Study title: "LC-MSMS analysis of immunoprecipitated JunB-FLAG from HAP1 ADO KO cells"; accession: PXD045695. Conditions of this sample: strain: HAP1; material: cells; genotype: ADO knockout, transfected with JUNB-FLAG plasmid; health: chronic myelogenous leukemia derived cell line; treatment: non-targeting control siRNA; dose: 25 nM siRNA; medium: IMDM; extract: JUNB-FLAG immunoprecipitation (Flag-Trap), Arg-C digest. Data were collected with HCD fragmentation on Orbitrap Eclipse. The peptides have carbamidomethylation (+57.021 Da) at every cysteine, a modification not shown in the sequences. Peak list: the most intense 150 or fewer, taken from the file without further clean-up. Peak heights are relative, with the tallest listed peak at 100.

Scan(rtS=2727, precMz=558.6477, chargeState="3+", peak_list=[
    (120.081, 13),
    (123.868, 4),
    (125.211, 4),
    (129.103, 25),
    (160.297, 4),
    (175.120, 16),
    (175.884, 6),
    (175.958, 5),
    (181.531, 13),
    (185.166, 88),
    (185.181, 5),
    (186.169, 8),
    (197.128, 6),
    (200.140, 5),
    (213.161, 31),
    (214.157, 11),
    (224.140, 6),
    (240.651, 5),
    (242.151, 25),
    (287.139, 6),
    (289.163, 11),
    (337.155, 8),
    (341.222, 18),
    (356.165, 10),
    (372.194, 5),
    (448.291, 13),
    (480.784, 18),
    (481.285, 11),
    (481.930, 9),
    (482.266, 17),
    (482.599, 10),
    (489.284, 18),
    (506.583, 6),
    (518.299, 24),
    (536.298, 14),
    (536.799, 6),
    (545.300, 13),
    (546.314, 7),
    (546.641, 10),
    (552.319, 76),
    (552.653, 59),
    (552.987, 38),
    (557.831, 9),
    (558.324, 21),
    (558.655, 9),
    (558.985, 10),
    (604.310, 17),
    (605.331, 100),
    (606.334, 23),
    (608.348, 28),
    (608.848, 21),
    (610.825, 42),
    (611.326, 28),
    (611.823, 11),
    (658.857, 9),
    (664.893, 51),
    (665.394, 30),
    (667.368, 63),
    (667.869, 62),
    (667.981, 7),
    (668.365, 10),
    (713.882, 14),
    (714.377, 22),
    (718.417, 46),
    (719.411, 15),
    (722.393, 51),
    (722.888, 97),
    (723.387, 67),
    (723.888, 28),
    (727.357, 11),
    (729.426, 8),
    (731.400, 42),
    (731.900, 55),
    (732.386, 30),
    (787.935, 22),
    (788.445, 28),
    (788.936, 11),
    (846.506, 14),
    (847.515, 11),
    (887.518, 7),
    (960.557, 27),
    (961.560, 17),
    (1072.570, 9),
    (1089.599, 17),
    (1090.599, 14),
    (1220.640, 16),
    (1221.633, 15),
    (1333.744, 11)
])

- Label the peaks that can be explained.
  y1 175.120, y4 518.299, y5 605.331, y6 718.417, y7 846.506, y8 960.557, y8++ 480.784, y9 1089.599, y9++ 545.300, y10 1220.640, y10++ 610.825, y11++ 667.368, y12++ 731.400, y13++ 787.935, b2 213.161, b3 341.222, y2-NH3 287.139, y9-NH3 1072.570, y9-H2O++ 536.298, y11-NH3++ 658.857, y12-H2O++ 722.393, y12-NH3++ 722.888, a2 185.166, parent+++ 558.655, LQ-CO internal 214.157, LQ internal 242.151, a2 M+1 186.169, y8++ M+1 481.285, y9-H2O++ M+1 536.799, parent+++ M+1 558.985, y5 M+1 606.334, y10++ M+1 611.326, y10++ M+2 611.823, y11++ M+1 667.869, y11++ M+2 668.365, y12-NH3++ M+1 723.387, y12-NH3++ M+2 723.888, y12++ M+1 731.900, y7 M+1 847.515, y8 M+1 961.560, y9 M+1 1090.599, y10 M+1 1221.633

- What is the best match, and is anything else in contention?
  {"VLQLMENKISTIER": 0.99}

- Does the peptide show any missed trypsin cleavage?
  missed=1; after K8.